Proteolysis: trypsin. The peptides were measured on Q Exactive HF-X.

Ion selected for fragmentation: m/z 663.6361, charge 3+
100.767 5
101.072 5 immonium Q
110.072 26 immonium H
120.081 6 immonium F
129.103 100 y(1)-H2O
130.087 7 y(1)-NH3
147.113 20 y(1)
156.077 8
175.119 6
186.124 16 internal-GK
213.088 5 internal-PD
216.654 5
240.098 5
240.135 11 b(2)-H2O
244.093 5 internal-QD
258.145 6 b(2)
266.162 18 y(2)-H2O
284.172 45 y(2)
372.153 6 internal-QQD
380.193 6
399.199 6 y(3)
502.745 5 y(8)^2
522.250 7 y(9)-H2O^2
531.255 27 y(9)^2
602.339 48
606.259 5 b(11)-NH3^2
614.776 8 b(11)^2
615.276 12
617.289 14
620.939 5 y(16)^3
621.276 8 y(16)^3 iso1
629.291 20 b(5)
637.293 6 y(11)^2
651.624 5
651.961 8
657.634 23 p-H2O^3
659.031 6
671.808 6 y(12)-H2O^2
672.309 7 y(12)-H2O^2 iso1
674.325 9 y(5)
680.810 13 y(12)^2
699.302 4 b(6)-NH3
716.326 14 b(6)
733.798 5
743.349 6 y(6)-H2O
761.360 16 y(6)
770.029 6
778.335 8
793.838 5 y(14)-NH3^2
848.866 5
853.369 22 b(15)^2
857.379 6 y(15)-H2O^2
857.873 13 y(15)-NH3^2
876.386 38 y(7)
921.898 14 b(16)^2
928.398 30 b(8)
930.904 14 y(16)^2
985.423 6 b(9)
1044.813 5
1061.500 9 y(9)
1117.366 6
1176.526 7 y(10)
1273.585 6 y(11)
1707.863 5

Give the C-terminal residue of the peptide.
Lysine, written K.

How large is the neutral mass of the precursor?
1987.886 Da [(m/z − 1.00728) × 3].

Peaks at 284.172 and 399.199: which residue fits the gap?
For a gap of 115.027, the match is aspartate (D), with residue mass 115.027.

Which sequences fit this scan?
KEQQDSPDGKDSFQDHK, near certain, 99%